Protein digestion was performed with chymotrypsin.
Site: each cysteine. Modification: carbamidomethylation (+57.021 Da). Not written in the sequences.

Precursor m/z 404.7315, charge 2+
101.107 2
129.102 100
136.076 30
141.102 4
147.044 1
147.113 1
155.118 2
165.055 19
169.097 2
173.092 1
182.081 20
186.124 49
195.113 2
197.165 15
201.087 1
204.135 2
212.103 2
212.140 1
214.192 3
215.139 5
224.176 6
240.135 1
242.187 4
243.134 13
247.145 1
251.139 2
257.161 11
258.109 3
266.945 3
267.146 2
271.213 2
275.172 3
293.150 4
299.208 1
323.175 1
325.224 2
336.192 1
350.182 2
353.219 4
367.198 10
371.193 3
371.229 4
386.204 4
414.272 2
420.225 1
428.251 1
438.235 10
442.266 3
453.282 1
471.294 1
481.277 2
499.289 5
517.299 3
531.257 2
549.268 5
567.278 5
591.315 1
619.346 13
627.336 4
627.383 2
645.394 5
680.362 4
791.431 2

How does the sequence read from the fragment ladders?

The neutral mass is 807.448 Da for the 2+ precursor at m/z 404.7315.

Reading from the C-terminal end, the y series starts at water plus a proton (19.018):
y1 182.081: +163.063 = Y
y3 367.198: +185.117 = possibly G + K (order not shown)
y4 438.235: +71.037 = A
y5 567.278: +129.043 = E
y6 680.362: +113.084 = L/I
Difference between MH+ and the last y ion: 128.09 = K

In the b series, reading runs from the N-terminus and begins at a proton (1.007):
b2 242.187: +241.180 = possibly K + L/I (order not shown)
b3 371.229: +129.042 = E
b4 442.266: +71.037 = A
b5 499.289: +57.023 = G
b6 627.383: +128.094 = K
From the final b ion to the full peptide (MH+, water subtracted): 163.06 = Y

The peptide in the match is KLEAGKY, at 807.449 Da by calculation. Caveat: nothing in these steps tells L from I.

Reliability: 0.99
Peak assignments:
mz,ion
182.081,y1
367.198,y3
438.235,y4
567.278,y5
680.362,y6
242.187,b2
371.229,b3
442.266,b4
499.289,b5
627.383,b6
293.150,y2-NH3
420.225,y4-H2O
549.268,y5-H2O
224.176,b2-H2O
353.219,b3-H2O
481.277,b5-H2O
101.107,a1
214.192,a2
414.272,a4
471.294,a5
257.161,AGK internal
258.109,EAG internal
371.193,LEAG internal
386.204,EAGK internal
136.076,Imm-Y